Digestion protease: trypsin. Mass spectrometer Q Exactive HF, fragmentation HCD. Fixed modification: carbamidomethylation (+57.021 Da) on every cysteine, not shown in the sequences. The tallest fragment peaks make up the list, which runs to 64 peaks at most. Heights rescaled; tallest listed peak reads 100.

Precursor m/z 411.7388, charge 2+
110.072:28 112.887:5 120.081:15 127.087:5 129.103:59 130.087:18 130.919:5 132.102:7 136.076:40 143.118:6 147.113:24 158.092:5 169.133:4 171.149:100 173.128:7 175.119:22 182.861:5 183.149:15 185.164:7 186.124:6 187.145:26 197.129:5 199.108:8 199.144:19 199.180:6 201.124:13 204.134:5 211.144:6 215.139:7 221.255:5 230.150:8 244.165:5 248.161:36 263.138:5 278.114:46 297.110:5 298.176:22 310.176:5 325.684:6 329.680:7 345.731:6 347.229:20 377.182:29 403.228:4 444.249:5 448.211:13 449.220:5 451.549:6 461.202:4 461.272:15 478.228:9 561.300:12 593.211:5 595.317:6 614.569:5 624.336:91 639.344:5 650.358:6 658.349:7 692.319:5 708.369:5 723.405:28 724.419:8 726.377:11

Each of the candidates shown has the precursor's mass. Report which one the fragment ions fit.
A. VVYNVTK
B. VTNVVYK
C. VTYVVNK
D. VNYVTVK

Best fit: A
Series b and y, matched ions: 7 for A, 4 for B, 4 for C and 4 for D.

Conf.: secure, 99%
Annotation: y1+ = 147.113, y2+ = 248.161, y3+ = 347.229, y4+ = 461.272, y5+ = 624.336, y6+ = 723.405, b2+ = 199.144, y1-H2O+ = 129.103, y1-NH3+ = 130.087, y2-H2O+ = 230.150, y4-NH3+ = 444.249, a2+ = 171.149, p-NH3++ = 403.228, int VT-CO = 173.128, int VT = 201.124, int VY = 263.138, int YN = 278.114, int VYN = 377.182, int YNVT = 478.228, imm Y = 136.076